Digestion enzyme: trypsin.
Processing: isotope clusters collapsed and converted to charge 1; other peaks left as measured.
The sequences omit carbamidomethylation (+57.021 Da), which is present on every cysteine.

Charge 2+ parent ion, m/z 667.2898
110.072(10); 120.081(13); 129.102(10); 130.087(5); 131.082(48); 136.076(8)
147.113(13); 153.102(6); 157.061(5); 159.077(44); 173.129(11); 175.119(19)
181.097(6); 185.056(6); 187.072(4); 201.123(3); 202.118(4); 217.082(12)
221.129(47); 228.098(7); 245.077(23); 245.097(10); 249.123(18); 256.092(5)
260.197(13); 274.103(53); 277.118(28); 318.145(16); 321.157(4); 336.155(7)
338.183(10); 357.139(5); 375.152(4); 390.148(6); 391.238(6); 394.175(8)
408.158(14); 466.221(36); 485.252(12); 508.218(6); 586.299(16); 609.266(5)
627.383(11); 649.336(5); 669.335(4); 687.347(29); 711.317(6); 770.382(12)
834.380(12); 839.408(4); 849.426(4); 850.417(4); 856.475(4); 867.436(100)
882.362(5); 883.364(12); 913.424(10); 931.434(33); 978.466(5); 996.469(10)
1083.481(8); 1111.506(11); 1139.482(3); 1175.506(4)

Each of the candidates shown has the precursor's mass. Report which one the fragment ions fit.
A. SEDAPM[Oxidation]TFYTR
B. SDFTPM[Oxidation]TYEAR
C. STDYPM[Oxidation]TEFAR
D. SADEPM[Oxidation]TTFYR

Pick D, SADEPM[Oxidation]TTFYR.

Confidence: 99%
Fragment assignments: imm. F (120.081); a2+ (131.082); imm. Y (136.076); b2+ (159.077); y1+ (175.119); int AD (187.072); int DE-CO (217.082); int TF-CO (221.129); int DE (245.077); int PM[Oxidation] (245.097); int TF (249.123); b3-H2O+ (256.092); b3+ (274.103); y2-NH3+ (321.157); y2+ (338.183); y7++ (466.221); y3+ (485.252); y4+ (586.299); y5-H2O+ (669.335); y5+ (687.347); y6-CH4SO+ (770.382); y6+ (834.380); y7-CH4SO+ (867.436); y7-H2O+ (913.424); y7+ (931.434); y9-CH4SO+ (1111.506); y9+ (1175.506)